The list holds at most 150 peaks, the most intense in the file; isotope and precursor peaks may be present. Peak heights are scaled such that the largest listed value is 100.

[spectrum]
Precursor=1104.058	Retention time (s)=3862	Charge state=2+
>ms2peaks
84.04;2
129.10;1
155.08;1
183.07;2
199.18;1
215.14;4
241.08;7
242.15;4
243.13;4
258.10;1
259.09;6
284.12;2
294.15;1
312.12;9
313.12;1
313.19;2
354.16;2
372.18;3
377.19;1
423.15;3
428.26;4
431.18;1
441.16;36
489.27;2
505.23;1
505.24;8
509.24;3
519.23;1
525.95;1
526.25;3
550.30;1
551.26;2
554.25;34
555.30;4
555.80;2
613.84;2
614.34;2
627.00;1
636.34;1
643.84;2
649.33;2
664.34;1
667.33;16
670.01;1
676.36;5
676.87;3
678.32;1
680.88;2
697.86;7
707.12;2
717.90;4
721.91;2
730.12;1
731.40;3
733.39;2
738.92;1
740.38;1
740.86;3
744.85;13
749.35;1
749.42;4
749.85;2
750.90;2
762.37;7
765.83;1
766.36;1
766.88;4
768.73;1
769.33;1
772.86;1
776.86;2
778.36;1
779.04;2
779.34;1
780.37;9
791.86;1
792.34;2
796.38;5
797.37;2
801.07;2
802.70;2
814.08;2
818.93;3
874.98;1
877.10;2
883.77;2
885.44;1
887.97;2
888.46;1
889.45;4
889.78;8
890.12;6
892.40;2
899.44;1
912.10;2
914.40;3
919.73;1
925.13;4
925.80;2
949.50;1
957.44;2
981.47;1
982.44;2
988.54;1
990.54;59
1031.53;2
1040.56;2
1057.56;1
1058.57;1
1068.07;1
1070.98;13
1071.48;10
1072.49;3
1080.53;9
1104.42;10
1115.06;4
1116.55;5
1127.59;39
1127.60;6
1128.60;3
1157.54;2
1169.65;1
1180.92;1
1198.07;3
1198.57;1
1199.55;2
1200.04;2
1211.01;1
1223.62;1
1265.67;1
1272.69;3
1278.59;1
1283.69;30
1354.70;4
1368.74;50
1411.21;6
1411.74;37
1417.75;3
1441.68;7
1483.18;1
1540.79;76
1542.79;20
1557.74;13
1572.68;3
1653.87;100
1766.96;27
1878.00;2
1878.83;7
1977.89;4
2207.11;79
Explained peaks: b(2) = 183.07, int(EL) = 243.13, a(3) = 284.12, b(3) = 312.12, b(3) 13C = 313.12, int(EEL-H2O) = 354.16, int(EEL) = 372.18, b(4)-H2O = 423.15, b(4) = 441.16, y(4) = 509.24, b(5) = 554.25, y(10)-H2O++ = 555.30, y(10)-H2O++ 13C = 555.80, y(11)++ = 613.84, y(11)++ 13C = 614.34, b(6)-H2O = 649.33, b(6) = 667.33, y(13)-NH3++ = 697.86, y(14)-NH3++ = 762.37, b(7)-H2O = 778.36, b(7)-NH3 = 779.34, b(7) = 796.38, b(7) 13C = 797.37, y(15)-NH3++ = 818.93, y(16)-H2O++ = 874.98, b(9) = 981.47, y(9) = 990.54, b(10) = 1080.53, y(10) = 1127.59, y(10) 13C = 1128.60, b(11)-H2O = 1199.55, y(12)-H2O = 1265.67, y(12) = 1283.69, y(13) = 1411.74, y(14) = 1540.79, y(15) = 1653.87, y(16) = 1766.96, y(17)-H2O = 1878.00, p = 2207.11
Ranked matches:
1) [Gln->pyro-Glu]-QAEELLEQGVHPTVIANGYR: 99%
Elemental formula: C97H151N27O32; Theoretical neutral mass: 2206.1018 Da; Bonds covered: 11 of 19; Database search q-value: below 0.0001; Protein match: Thermosome subunit alpha (CPM_1359, A0A1N5VEY8); Location: 109-128; Organism: Cuniculiplasma divulgatum; Measured neutral mass: 2206.101 Da

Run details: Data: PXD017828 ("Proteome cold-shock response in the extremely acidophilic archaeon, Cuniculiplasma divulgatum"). Species of origin: Cuniculiplasma divulgatum. The study asks how the acidophilic archaeon Cuniculiplasma divulgatum responds to a short cold shock. Triplicate exponential cultures grown at 37 °C were split; one half was placed at 0 °C for 3 h while the other half stayed at 37 °C, and intracellular proteomes were compared by label-free quantification. The sample: strain: S5 (JCM 30642T); material: cells; medium: modified DSMZ medium 88. The peptides come from proteins digested with trypsin.